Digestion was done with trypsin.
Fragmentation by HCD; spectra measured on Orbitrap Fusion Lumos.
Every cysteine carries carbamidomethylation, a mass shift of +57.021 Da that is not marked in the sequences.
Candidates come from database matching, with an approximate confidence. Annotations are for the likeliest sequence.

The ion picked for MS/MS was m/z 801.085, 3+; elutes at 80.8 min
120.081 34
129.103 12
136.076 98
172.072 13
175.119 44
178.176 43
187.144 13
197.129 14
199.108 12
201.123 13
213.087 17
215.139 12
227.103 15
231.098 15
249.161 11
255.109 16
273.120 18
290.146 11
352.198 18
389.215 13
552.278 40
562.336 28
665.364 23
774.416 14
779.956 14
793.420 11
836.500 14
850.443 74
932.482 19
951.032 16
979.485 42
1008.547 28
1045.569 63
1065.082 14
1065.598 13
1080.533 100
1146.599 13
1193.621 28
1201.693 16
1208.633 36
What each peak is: 175.119 y1 +R, 290.146 y2 +D, 389.215 y3 +V, 552.278 y4 +Y, 665.364 y5 +I, 793.420 y6 +Q, 850.443 y7 +G, 979.485 y8 +E, 1080.533 y9 +T, 1193.621 y10 +I, 215.139 b2 +IT, 352.198 b3 +H, 562.336 b5 +PI, 774.416 b7 +PD, 1045.569 b10 +LTG, 1208.633 b11 +Y, 273.120 y2-NH3, 197.129 b2-H2O, 187.144 a2, 213.087 int(PD), 231.098 int(TE), 136.076 Y immonium
Leading candidate: ITHPIPDLTGYITEGQIYVDR
Chance of being right: 0.99
Chemical formula: C109H169N27O34 | Calculated monoisotopic mass: 2400.2325 Da | Observed mass: 2400.233 Da | Specificity: one end was not made by the enzyme